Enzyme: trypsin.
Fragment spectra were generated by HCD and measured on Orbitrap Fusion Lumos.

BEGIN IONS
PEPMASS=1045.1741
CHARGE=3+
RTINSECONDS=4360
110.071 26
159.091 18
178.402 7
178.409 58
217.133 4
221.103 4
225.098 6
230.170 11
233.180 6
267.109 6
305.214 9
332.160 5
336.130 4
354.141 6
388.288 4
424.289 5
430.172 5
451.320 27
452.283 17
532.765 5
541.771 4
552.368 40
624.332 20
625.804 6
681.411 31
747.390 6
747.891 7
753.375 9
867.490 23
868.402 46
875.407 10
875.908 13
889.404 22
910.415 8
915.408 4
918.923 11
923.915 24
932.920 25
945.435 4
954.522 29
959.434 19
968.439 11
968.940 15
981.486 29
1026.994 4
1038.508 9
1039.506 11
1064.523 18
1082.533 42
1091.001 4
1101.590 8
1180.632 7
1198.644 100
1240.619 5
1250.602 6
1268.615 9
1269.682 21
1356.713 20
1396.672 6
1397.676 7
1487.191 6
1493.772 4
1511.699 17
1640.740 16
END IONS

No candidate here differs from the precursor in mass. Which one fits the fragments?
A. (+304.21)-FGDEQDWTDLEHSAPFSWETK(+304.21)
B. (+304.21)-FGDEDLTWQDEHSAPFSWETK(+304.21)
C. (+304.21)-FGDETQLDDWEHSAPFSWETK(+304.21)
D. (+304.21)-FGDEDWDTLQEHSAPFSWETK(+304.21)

The peptide is (+304.21)-FGDEDLTWQDEHSAPFSWETK(+304.21) (B).

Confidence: confident
Annotated peaks: immonium H = 110.071 | immonium W = 159.091 | int(HS) = 225.098 | int(EH) = 267.109 | intact tag = 305.214 | int(PFS) = 332.160 | int(EHS-H2O) = 336.130 | int(EHS) = 354.141 | a1 = 424.289 | int(WQD) = 430.172 | y1 = 451.320 | b1 = 452.283 | y2 = 552.368 | b3 = 624.332 | y3 = 681.411 | y10 2+ = 747.390 | y10 2+ iso1 = 747.891 | b4 = 753.375 | y4 = 867.490 | b5 = 868.402 | b12 2+ = 889.404 | b13-H2O 2+ = 923.915 | b13 2+ = 932.920 | y5 = 954.522 | b14-H2O 2+ = 959.434 | b14 2+ = 968.439 | b14 2+ iso1 = 968.940 | b6 = 981.486 | p-NH3 3+ = 1039.506 | b7-H2O = 1064.523 | b7 = 1082.533 | y6 = 1101.590 | y7-H2O = 1180.632 | y7 = 1198.644 | a8 = 1240.619 | b8-H2O = 1250.602 | b8 = 1268.615 | y8 = 1269.682 | y9 = 1356.713 | b9 = 1396.672 | b9 iso1 = 1397.676 | y10 = 1493.772 | b10 = 1511.699 | b11 = 1640.740